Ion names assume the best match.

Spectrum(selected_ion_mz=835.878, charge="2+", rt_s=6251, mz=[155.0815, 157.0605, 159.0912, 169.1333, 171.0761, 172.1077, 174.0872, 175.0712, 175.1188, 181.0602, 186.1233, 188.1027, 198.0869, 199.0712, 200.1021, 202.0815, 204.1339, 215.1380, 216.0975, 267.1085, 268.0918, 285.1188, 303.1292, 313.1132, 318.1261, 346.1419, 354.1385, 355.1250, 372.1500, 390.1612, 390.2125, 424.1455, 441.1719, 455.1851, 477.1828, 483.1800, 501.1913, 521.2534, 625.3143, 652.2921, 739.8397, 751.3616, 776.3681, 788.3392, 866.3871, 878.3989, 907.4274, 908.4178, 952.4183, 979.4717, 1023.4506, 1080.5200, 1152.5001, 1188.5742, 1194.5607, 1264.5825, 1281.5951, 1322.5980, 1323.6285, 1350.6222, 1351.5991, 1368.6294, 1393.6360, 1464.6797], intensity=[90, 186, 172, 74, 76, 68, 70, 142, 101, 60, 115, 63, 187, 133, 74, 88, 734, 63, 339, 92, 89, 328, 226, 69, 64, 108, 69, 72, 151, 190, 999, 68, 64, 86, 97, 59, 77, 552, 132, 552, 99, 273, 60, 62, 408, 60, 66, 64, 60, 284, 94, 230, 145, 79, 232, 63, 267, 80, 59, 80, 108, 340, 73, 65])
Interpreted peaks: 390.2125 y3 | 204.1339 y2 | 521.2534 y4 | 652.2921 y5 | 866.3871 y7 | 1368.6294 y12 | 216.0975 internal-SQ | 285.1188 b3-H2O | 979.4717 y8 | 751.3616 y6 | 1281.5951 y11 | 1194.5607 y10 | 1080.5200 y9 | 303.1292 b3 | 390.1612 b4 | 198.0869 internal-SQ-H2O | 157.0605 b2-H2O | 159.0912 immonium W | 372.1500 b4-H2O | 175.0712 b2 | 186.1233 y2-H2O | 346.1419 internal-DVM | 1351.5991 y12-NH3 | 739.8397 y13-H2O²⁺ | 477.1828 internal-DVMM | 202.0815 internal-SN | 1350.6222 y12-H2O | 174.0872 internal-SN-CO | 318.1261 internal-MW | 188.1027 internal-SQ-CO | 215.1380 internal-TL | 788.3392 b8-NH3
Leading candidate: SSQSSNTLDVMMWGK
Match probability: 0.99
Runners-up: n/a
Formula: C69H111N19O25S2
Calculated monoisotopic mass: 1669.7440 Da
Organism: Ruegeria pomeroyi
Measured neutral mass: 1669.741 Da
Likely co-fragmented peptide: QASNAGPVAELAAAVEADPDNHQAR, charge 3, m/z 834.74; its peaks: 175.1188 y1 | 200.1021 b2 | 625.3143 y5 | 952.4183 y8 | 1152.5001 y10 | 1322.5980 y12 | 1393.6360 y13 | 1464.6797 y14

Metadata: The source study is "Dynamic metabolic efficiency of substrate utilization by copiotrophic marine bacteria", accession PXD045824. Species listed for the study: Alteromonas macleodii and Ruegeria pomeroyi DSS-3. Conditions of this sample: strain: DSS-3; material: cells; medium: acetate. The enzyme used for digestion was trypsin. The measurements were made on Orbitrap Fusion.